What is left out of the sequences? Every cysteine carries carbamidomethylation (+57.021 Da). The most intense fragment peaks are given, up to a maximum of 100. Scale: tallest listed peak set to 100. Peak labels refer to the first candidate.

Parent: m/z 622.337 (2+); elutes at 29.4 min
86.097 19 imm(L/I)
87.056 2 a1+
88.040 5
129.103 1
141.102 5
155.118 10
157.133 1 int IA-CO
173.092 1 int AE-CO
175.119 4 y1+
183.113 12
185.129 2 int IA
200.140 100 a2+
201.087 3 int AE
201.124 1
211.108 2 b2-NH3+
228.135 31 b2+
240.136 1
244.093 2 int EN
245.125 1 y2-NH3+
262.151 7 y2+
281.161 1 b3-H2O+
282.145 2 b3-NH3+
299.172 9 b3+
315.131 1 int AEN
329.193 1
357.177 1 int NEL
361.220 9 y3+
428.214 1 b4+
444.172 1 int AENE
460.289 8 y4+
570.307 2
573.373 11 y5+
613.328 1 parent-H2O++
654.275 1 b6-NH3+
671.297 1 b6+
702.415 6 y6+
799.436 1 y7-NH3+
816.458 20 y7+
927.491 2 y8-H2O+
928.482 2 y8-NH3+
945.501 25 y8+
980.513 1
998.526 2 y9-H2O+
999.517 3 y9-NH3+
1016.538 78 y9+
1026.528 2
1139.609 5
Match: NIAENELVVSR
ID confidence: high, 99%
Molecular formula: C52H90N16O19
Calculated mass: 1242.6568 Da
Matched intensity: 89%
Backbone bonds with an ion: 9 of 10
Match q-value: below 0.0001
From protein: Bifunctional protein GlmU (glmU, Q7NA96)
Neutral mass: 1242.659 Da
Residues the ladder does not order: N1-I2

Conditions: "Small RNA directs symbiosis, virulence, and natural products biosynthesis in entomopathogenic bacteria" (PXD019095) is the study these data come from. Material from Photorhabdus laumondii was analysed. For digestion, trypsin was used. Data were collected on Q Exactive.